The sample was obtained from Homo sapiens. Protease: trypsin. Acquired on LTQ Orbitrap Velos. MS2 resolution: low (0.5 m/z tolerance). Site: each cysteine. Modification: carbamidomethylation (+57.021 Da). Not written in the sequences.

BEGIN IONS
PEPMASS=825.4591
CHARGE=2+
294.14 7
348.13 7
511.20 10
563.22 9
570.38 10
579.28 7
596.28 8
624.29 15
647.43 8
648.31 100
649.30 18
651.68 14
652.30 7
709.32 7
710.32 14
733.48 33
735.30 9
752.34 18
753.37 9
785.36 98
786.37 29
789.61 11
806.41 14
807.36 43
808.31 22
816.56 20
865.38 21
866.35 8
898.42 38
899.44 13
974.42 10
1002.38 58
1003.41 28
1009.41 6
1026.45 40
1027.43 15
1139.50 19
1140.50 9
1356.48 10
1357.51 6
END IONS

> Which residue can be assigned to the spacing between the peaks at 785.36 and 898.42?
The two peaks differ by 113.06; this matches leucine or isoleucine (L/I), residue mass 113.08.

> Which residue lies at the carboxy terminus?
Arginine, symbol R.

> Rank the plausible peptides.
ALYYLQIHPQELR[+6.0201]
Assignment confidence: 0.99

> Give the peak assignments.
- y(2), 294.14
- b(3), 348.13
- b(4), 511.20
- y(9)++, 570.38
- a(5), 596.28
- b(5), 624.29
- y(5), 648.31
- y(5) iso1, 649.30
- y(10)++, 651.68
- y(11)++, 733.48
- b(6)-NH3, 735.30
- b(6), 752.34
- b(6) iso1, 753.37
- y(6), 785.36
- y(6) iso1, 786.37
- prec-H2O++, 816.56
- b(7), 865.38
- b(7) iso1, 866.35
- y(7), 898.42
- y(7) iso1, 899.44
- a(8), 974.42
- b(8), 1002.38
- b(8) iso1, 1003.41
- y(8)-NH3, 1009.41
- y(8), 1026.45
- y(8) iso1, 1027.43
- y(9), 1139.50
- y(9) iso1, 1140.50
- b(11), 1356.48
- b(11) iso1, 1357.51

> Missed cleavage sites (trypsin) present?
None were missed.

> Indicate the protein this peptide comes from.
DNA damage-binding protein 1 (DDB1, Q16531), residues 515 to 527.